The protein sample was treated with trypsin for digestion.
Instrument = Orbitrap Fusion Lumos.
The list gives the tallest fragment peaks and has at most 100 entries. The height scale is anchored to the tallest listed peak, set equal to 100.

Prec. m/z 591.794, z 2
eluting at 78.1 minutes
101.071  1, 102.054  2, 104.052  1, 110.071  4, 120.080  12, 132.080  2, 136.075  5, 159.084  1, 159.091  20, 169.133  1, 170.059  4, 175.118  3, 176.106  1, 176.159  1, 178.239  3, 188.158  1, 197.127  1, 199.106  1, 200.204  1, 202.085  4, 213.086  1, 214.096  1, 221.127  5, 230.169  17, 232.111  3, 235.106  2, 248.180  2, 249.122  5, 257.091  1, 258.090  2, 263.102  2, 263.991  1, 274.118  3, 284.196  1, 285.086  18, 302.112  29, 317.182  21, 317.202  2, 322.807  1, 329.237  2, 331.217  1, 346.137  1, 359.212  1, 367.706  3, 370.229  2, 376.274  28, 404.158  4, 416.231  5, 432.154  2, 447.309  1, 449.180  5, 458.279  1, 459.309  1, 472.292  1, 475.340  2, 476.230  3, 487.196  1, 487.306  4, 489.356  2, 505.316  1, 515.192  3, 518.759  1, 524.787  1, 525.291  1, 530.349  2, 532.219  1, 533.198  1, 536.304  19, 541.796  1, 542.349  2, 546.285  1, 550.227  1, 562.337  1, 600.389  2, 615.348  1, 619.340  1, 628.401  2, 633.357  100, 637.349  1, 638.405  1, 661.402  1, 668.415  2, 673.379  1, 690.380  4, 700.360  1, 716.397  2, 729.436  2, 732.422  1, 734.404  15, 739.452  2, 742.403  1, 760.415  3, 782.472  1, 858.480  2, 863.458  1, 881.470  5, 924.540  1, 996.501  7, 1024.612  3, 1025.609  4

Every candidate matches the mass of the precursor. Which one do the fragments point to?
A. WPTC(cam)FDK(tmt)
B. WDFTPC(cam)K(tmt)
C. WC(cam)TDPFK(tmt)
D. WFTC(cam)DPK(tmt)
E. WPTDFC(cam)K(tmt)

Answer: B
Tally of matched b and y ions: 2 for A, 10 for B, 2 for C, 2 for D and 3 for E.

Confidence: 0.99
Peak assignments: 120.080 F immonium; 159.091 W immonium; 199.106 TP internal; 221.127 FT-CO internal; 230.169 cleaved tag; 235.106 DF-CO internal; 249.122 FT internal; 258.090 PC(cam) internal; 263.102 DF internal; 274.118 a(2); 302.112 b(2); 367.706 y(4)(2+); 376.274 y(1); 449.180 b(3); 532.219 b(4)-H2O; 536.304 y(2); 550.227 b(4); 615.348 y(3)-H2O; 633.357 y(3); 716.397 y(4)-H2O; 734.404 y(4); 863.458 y(5)-H2O; 881.470 y(5); 996.501 y(6)